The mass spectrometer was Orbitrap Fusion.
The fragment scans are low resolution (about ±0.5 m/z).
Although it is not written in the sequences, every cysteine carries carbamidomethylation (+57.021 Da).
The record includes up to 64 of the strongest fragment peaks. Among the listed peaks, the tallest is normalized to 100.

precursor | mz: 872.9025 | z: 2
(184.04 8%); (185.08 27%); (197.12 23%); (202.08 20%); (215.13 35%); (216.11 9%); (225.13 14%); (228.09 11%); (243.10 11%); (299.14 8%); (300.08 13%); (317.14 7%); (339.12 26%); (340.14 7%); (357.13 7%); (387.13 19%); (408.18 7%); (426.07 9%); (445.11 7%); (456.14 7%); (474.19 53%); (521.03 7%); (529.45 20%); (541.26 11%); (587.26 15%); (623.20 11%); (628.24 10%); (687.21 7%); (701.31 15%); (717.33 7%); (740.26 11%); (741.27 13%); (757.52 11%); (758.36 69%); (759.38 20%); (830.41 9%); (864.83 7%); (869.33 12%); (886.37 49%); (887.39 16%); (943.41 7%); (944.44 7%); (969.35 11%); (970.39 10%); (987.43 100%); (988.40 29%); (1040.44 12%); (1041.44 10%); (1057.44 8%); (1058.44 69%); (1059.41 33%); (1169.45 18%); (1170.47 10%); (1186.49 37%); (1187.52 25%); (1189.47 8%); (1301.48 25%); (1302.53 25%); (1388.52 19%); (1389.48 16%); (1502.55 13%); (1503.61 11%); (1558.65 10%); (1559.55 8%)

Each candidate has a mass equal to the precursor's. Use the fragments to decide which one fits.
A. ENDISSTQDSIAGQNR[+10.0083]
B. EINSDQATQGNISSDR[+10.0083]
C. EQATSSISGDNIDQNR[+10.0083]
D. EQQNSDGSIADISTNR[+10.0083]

It is B, EINSDQATQGNISSDR[+10.0083]. Matches (b and y ions) = 3 for A, 18 for B, 3 for C and 5 for D.

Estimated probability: 0.99
Peak identities:
mz,ion
185.08,y1
300.08,y2
387.13,y3
474.19,y4
587.26,y5
701.31,y6
758.36,y7
886.37,y8
987.43,y9
1058.44,y10
1186.49,y11
1301.48,y12
1388.52,y13
1502.55,y14
243.10,b2
357.13,b3
687.21,b6
456.14,y4-18
869.33,y8-17
1040.44,y10-18
1169.45,y11-17
225.13,b2-18
339.12,b3-18
426.07,b4-18
541.26,b5-18
740.26,b7-18
969.35,b9-18
215.13,a2
741.27,b7-17 or y7-17
864.83,prec-17^2
759.38,y7 M+1
887.39,y8 M+1
988.40,y9 M+1
1059.41,y10 M+1
1170.47,y11-17 M+1
1187.52,y11 M+1
1302.53,y12 M+1
1389.48,y13 M+1
1503.61,y14 M+1